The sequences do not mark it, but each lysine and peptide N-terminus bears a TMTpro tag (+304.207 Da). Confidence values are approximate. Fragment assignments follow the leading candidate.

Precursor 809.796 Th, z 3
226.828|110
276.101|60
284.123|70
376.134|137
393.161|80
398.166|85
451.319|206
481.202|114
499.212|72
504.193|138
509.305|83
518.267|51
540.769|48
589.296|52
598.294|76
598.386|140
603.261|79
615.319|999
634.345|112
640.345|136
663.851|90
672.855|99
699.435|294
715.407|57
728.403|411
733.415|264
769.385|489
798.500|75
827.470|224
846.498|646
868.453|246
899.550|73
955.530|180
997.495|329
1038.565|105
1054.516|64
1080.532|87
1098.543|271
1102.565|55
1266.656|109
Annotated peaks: y1 +K = 451.319 | y2 +F = 598.386 | y3 +T = 699.435 | y4 +V = 798.500 | y5 +T = 899.550 | b4 = 634.345 | b5 +V = 733.415 | b6 +L = 846.498 | b5-18 = 715.407 | internal PAD = 284.123 | internal PADN = 398.166 | internal PADNT = 499.212
Candidates:
* GNASVLPADNTLATVTFK (90%)
Formula: C96[13C]14H181N23[15N]4O33
Cleavages seen: 8 of 17
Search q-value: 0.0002
Precursor neutral mass: 2426.366 Da

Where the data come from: Digest: trypsin. Instrument = Orbitrap Fusion Lumos.